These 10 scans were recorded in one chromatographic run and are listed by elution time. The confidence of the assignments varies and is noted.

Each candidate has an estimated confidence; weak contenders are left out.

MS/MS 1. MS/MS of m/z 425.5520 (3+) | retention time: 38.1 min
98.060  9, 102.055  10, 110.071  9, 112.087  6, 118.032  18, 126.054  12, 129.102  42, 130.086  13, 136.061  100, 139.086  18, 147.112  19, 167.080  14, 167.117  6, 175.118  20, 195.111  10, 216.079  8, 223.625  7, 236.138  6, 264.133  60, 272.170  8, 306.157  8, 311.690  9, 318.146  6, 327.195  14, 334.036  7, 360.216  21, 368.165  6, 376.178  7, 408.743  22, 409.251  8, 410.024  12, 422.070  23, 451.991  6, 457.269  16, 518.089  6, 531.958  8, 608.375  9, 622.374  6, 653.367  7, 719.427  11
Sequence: S[+79.9663]PPPPPPPPRR, probability 99%
Monoisotopic mass: 1273.6333 Da
Peaks accounted for:
112.09 → R-NH3 immonium
167.08 → b2-H3PO4
175.12 → y1
264.13 → b3-H3PO4
311.69 → y5^2
360.22 → y6^2
408.74 → y7^2
457.27 → y8^2
622.37 → y5
719.43 → y6

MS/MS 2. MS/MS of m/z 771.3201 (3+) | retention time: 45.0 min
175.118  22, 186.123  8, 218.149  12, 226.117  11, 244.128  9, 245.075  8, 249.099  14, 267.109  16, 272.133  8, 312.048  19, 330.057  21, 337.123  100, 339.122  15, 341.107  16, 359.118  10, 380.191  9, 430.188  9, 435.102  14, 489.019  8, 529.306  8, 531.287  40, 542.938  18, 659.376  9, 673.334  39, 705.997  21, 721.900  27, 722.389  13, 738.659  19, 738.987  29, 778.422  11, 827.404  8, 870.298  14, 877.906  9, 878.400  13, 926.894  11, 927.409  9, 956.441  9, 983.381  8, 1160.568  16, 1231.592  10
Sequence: RDS[+79.9663]SESQLASTES[+79.9663]DKPTTGR, probability 15%; else RDSS[+79.9663]ESQLASTES[+79.9663]DKPTTGR, probability 15%; else RDSSES[+79.9663]QLASTES[+79.9663]DKPTTGR, probability 10%; else RDS[+79.9663]SESQLAS[+79.9663]TESDKPTTGR, probability 10%; else something unlisted, probability 50%
Localization is not certain.
Peaks accounted for, assuming the first:
175.12 → y1
272.13 → b2
531.29 → y5
659.38 → y6
738.66 → precursor-H3PO4^3
738.99 → precursor-H3PO4^3 iso1
870.30 → b7
956.44 → b9-H3PO4
983.38 → b8
1231.59 → y12-H3PO4

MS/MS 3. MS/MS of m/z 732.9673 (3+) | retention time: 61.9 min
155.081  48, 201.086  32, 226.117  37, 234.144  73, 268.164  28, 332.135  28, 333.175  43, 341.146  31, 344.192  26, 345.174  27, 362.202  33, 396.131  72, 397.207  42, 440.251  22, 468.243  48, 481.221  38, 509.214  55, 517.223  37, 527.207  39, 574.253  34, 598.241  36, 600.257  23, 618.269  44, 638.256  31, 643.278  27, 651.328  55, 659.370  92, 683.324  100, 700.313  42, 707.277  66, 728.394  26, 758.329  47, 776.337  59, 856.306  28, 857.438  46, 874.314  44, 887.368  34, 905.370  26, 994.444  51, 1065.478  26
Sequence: GPLEAPQDGEAEEGTTS[+79.9663]DGEK, probability 95%
Monoisotopic mass: 2195.8743 Da
Peaks accounted for:
155.08 → b2
268.16 → b3
333.18 → y3
341.15 → int. PQD
397.21 → b4
440.25 → a5
468.24 → b5
517.22 → y5-H3PO4
527.21 → int. PQDGE
598.24 → int. PQDGEA
618.27 → y6-H3PO4
776.34 → y8-H3PO4
856.31 → y8-H2O
874.31 → y8
994.44 → b10
1065.48 → b11

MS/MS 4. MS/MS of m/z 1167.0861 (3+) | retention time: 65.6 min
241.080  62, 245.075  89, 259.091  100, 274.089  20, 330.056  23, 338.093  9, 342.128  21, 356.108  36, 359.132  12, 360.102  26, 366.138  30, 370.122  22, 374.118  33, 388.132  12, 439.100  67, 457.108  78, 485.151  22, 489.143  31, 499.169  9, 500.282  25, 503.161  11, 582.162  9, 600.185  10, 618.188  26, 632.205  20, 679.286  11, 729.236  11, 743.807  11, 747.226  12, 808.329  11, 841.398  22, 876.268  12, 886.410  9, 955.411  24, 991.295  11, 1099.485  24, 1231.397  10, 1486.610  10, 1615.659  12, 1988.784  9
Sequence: KKNEPEDEEEEEEEEDDEDEEEEDEDEE, probability 90%
Monoisotopic mass: 3498.2245 Da
Peaks accounted for:
259.09 → y2-H2O
342.13 → int. PED
360.10 → int. EDD
370.12 → int. EEE-H2O
374.12 → y3-H2O
388.13 → int. EEE
489.14 → int. EEDD
500.28 → b4
503.16 → y4-H2O
618.19 → y5-H2O
679.29 → b11^2
743.81 → b12^2
747.23 → y6-H2O
808.33 → b13^2
841.40 → b7
876.27 → y7-H2O
1099.49 → b9
1486.61 → b12
1615.66 → b13
1988.78 → b16

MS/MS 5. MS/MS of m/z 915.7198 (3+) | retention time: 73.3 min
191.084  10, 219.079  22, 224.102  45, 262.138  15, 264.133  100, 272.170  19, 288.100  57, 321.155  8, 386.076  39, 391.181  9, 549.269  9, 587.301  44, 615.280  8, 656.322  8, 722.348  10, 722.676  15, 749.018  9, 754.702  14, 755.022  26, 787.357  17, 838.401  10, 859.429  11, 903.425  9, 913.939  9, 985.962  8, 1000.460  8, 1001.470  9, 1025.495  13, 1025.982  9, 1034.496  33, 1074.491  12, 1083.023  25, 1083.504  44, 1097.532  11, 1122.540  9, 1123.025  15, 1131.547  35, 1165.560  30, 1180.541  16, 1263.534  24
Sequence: M[+15.9949]AS[+79.9663]PPPSGPPSAAHTPFHQS[+79.9663]PVEDK, probability 90%
Monoisotopic mass: 2744.1343 Da
Peaks accounted for:
191.08 → a2
219.08 → b2
262.14 → y2
288.10 → b3-H3PO4
386.08 → b3
391.18 → y3
587.30 → y5
656.32 → y6-H3PO4
787.36 → y22^3
913.94 → y17-H3PO4^2
985.96 → y19-H3PO4^2
1034.50 → y20-H3PO4^2
1083.02 → y21-H3PO4^2
1131.55 → y22-H3PO4^2
1165.56 → y10-H3PO4
1180.54 → y22^2
1263.53 → y10

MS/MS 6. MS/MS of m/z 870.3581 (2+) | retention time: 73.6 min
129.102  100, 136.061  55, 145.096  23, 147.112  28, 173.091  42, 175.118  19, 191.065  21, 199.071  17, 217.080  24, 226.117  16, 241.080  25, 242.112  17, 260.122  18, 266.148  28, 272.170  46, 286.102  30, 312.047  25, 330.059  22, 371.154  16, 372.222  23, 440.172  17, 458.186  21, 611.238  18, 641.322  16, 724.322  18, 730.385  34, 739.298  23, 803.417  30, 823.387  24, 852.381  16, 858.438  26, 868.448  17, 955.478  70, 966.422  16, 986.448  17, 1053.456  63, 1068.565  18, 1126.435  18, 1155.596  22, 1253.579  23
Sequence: TASESISNLS[+79.9663]EAGS[+79.9663]VK, probability 99%
Monoisotopic mass: 1738.7064 Da
Peaks accounted for:
129.10 → y1-H2O
145.10 → a2
147.11 → y1
173.09 → b2
242.11 → b3-H2O
260.12 → b3
371.15 → b4-H2O
372.22 → y4-H3PO4
458.19 → b5-H2O
739.30 → y7-H3PO4
852.38 → y8-H3PO4
966.42 → y9-H3PO4
1053.46 → y10-H3PO4
1253.58 → y12-H3PO4

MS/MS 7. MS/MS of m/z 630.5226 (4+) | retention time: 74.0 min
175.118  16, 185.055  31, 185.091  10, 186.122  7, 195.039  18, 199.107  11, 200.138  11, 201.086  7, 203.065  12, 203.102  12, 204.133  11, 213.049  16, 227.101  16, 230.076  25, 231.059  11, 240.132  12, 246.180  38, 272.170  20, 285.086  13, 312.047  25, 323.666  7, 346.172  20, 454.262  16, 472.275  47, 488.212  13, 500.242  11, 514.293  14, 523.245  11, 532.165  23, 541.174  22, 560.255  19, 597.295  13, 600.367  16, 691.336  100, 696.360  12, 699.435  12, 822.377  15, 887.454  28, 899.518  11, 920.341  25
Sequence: DNWDDDDDENKEEAEVKPEVK, probability 90%
Monoisotopic mass: 2518.0620 Da
Peaks accounted for:
213.05 → b2-NH3
230.08 → b2
246.18 → y2
454.26 → y4-H2O
472.28 → y4
532.17 → int. WDDD
600.37 → y5
699.44 → y6
899.52 → y8

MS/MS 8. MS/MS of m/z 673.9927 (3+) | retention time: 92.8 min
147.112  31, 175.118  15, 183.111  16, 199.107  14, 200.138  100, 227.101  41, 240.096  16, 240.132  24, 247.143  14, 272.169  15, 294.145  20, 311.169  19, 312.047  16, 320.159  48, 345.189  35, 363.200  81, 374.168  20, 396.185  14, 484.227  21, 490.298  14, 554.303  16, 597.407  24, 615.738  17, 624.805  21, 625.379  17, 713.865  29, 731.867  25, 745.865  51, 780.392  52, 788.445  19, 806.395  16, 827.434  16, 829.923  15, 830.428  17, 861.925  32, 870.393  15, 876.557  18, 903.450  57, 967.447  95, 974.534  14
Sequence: AKYPS[+79.9663]LGQKPGGSDFLM[+15.9949]K, probability 99%
Monoisotopic mass: 2018.9537 Da
Peaks accounted for:
147.11 → y1
183.11 → b2-NH3
200.14 → b2
294.15 → y2
345.19 → b3-H2O
363.20 → b3
484.23 → y9^2
490.30 → y4-CH4SO
731.87 → y14-H3PO4^2
780.39 → y15-H3PO4^2
806.40 → y8-CH4SO
827.43 → b8-H3PO4
861.93 → y16-H3PO4^2
870.39 → y8
903.45 → y9-CH4SO
967.45 → y9

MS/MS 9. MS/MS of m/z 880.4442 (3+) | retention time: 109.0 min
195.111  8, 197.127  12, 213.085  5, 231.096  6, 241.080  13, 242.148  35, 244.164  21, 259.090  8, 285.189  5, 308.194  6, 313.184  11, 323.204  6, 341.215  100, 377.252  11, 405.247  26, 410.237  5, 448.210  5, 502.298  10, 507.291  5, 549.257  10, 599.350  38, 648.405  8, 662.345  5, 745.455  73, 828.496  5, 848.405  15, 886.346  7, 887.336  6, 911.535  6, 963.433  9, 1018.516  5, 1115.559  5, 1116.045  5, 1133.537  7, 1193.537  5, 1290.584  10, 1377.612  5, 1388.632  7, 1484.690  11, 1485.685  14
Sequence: AAVAPPPPPLPGSSNSGSET[+79.9663]PPPLPPK, probability 60%; else AAVAPPPPPLPGSSNSGS[+79.9663]ETPPPLPPK, probability 15%; else AAVAPPPPPLPGSSNS[+79.9663]GSETPPPLPPK, probability 10%; else something unlisted, probability 15%
Localization is not certain.
Peaks accounted for, assuming the first:
195.11 → int. PP
242.15 → b3
244.16 → y2
285.19 → a4
308.19 → int. PPL
313.18 → b4
323.20 → y3-H2O
341.22 → y3
405.25 → int. PPPL
410.24 → b5
502.30 → int. PPPPL
507.29 → b6
599.35 → int. PPPPPL
648.41 → y6
745.46 → y7
828.50 → y8-H3PO4
911.54 → b10

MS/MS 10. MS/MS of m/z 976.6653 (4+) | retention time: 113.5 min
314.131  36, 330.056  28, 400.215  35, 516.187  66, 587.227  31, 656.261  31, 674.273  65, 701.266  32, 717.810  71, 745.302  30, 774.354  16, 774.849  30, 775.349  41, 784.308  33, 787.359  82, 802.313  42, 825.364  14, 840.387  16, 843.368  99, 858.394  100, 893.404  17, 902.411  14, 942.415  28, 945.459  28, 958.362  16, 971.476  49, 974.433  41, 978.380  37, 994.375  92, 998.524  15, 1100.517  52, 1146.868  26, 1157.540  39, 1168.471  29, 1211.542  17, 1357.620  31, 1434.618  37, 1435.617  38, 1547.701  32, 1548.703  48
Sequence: LAGDMGELALEGAEGQAEGST[+79.9663]PDKEASSQPESSDANTSS, probability 20%; else LAGDMGELALEGAEGQAEGSTPDKEASS[+79.9663]QPESSDANTSS, probability 10%; else LAGDMGELALEGAEGQAEGS[+79.9663]TPDKEASSQPESSDANTSS, probability 10%; else LAGDMGELALEGAEGQAEGSTPDKEAS[+79.9663]SQPESSDANTSS, probability 10%; else something unlisted, probability 50%
Localization is not certain.
Peaks accounted for, assuming the first:
314.13 → int. PES
516.19 → int. PESSD
587.23 → int. PESSDA
656.26 → b7-H2O
674.27 → b7
787.36 → b8
840.39 → b9-H2O
858.39 → b9
971.48 → b10
1100.52 → b11
1157.54 → b12
1357.62 → b14

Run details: Species in the dataset: Macaca mulatta and Rattus norvegicus. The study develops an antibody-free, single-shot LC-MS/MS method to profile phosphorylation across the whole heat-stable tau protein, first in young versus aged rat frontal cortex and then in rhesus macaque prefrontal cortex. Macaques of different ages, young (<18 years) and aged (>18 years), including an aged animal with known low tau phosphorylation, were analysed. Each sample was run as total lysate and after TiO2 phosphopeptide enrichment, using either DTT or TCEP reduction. enzyme=trypsin. The instrument was Q Exactive.